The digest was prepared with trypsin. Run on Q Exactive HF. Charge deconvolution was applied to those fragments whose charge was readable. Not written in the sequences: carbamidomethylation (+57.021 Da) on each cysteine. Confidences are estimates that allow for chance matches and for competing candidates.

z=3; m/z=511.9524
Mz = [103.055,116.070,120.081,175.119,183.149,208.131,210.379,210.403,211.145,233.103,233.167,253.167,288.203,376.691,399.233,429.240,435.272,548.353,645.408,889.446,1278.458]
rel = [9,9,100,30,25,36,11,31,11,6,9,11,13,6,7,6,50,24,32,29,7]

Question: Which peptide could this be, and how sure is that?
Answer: LREIFDDPLFIR
Estimated probability: 0.99

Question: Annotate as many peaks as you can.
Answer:
- imm(F), 120.081
- y1, 175.119
- internal PL-28, 183.149
- internal PL, 211.145
- b2-17, 253.167
- y2, 288.203
- b3, 399.233
- y3, 435.272
- y4, 548.353
- y5, 645.408
- b7, 889.446